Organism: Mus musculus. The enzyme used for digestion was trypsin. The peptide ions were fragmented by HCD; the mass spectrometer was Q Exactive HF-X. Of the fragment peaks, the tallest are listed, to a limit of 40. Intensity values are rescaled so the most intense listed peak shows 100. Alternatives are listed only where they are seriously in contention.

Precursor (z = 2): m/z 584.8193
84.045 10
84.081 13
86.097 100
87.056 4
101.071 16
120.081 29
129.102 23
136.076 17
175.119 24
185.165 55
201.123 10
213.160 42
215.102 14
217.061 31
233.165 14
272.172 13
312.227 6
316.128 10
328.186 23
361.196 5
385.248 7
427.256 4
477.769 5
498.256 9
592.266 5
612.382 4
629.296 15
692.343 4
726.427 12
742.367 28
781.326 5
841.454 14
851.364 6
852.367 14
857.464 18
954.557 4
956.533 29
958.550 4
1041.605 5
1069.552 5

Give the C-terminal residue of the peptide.
It is arginine (R).

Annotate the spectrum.
86.097	imm(L/I)
175.119	y_1
215.102	b_2
328.186	b_3
361.196	y_2
427.256	b_4
477.769	y_7^2
498.256	y_3
629.296	y_4
841.454	y_6
1069.552	y_8

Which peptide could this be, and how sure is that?
VDLVLMHWR
Probability correct: 0.99
Apparently also in the isolation window: IVVMNNLLPR, 2+, precursor 584.85. Ions: b_2 213.160, y_2 272.172, b_3 312.227, y_5 612.382, y_6 726.427, y_7 857.464, y_8 956.533